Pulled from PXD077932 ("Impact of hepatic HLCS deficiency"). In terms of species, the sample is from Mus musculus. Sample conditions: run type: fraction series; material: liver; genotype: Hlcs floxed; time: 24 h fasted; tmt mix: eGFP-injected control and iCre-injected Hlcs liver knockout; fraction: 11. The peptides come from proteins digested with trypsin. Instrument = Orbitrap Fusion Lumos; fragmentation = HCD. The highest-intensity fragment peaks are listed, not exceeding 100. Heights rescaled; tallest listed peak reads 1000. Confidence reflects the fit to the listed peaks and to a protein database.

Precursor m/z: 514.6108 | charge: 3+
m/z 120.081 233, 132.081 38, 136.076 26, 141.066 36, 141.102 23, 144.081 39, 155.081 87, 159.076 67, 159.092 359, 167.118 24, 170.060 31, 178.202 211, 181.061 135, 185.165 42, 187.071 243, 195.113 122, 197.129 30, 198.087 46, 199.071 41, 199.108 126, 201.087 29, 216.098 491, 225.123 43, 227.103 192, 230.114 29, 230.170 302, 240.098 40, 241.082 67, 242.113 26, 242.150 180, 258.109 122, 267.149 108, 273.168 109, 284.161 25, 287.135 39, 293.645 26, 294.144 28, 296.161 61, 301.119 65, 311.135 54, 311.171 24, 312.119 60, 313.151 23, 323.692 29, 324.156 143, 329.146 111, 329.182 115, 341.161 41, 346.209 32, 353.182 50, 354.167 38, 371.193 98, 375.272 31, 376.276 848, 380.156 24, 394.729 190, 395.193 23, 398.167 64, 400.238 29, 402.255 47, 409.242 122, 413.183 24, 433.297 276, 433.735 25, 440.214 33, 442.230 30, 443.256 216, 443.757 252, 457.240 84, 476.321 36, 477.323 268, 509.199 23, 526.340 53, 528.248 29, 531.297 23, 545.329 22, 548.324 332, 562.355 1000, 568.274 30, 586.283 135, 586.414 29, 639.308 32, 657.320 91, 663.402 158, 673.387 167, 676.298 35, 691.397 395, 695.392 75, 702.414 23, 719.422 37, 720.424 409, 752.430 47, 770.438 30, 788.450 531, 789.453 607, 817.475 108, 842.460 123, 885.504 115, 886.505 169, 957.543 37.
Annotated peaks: y2 562.355, y1 376.276, y4 788.450, b2 216.098, y3 691.397, imm. W 159.092, whole tag 230.170, y5^2 443.256, internal PE 227.103, y4^2 394.729, internal QL 242.150, y3-18 673.387, internal PPE 324.156, b5 586.283, internal PE-28 199.108, internal QE 258.109, internal PP 195.113, b3 329.182, y5 885.504, internal QEA 329.146, y2-17^2 273.168, internal LQE 371.193, b6 657.320, b4 457.240, internal QEA-18 311.135, internal LQE-18 353.182, b2-18 198.087, b2-17 199.071, internal QE-18 240.098, b4-17 440.214, b6-18 639.308, internal LQEA 442.230, y4-18 770.438, b5-18 568.274, internal EA 201.087, internal QE-28 230.114, b3-18 311.171, internal PP-28 167.118, internal PEW 413.183, internal EAPP 395.193, y2-17 545.329
Interpretation: SQLQEAPPEWK(+229.16)
Certainty: high, 99%
Molecular formula: C67[13C]4H109N16[15N]O21
Theoretical neutral mass: 1540.8088 Da
Precursor error: +1.1 ppm
Intensity explained: 56%
From protein: Fibrinogen alpha chain (Fga, E9PV24)
Location: 240-250
Measured neutral mass: 1540.811 Da
Order not shown by the fragments: S1-Q2